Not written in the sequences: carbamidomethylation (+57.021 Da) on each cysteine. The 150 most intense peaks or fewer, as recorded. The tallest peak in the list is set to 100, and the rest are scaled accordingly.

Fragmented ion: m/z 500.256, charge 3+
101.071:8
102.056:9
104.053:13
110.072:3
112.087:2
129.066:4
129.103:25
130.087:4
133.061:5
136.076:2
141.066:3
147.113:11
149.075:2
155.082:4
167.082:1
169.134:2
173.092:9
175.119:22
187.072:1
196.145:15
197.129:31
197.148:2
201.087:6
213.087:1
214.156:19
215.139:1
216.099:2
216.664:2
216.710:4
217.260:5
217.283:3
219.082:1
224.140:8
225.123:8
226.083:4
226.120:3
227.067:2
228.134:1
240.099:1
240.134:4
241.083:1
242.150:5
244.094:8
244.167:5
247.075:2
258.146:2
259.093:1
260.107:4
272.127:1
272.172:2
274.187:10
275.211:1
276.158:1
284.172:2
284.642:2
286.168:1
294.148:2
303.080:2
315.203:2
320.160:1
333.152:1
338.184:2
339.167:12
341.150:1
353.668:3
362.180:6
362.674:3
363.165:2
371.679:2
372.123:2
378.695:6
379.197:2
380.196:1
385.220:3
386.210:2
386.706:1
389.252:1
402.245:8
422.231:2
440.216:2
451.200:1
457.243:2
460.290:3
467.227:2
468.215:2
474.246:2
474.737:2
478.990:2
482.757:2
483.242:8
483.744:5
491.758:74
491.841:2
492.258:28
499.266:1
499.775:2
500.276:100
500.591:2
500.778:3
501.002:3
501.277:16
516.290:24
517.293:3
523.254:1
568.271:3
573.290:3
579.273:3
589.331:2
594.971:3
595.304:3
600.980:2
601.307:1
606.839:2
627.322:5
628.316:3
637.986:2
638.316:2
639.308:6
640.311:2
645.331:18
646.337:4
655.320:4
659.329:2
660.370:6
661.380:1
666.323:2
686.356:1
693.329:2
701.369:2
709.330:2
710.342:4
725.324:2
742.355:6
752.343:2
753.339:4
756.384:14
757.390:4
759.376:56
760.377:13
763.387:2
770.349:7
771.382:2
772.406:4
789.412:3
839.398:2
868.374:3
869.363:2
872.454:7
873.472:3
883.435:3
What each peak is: y1 (147.11), y2 (275.21), y3 (389.25), y4 (460.29), y5 (589.33), y6 (660.37), y7 (789.41), y12²⁺ (628.32), b3 (341.15), b4 (440.22), b5 (568.27), b5²⁺ (284.64), b6 (639.31), b6²⁺ (320.16), b7 (710.34), b8 (839.40), y1-H2O (129.10), y1-NH3 (130.09), y5-H2O²⁺ (286.17), y7-H2O²⁺ (386.21), y9-H2O²⁺ (457.24), b2-H2O (226.12), b7-NH3 (693.33), immonium Q (101.07), immonium E (102.06), b6 isotope (640.31)
Candidates:
- KDD[Dehydrated]VQAAEAEANKK [25%]
- KD[Dehydrated]DVQAAEAEANKK [10%]
Localization is not certain.
Measured neutral mass: 1497.746 Da

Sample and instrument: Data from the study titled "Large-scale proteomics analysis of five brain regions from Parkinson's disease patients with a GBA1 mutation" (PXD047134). The sample material stems from Homo sapiens. Sample conditions: material: brain tissue; clinical group: idiopathic Parkinson's disease. Protease for the digest: trypsin. Data were collected with HCD fragmentation on Q Exactive HF.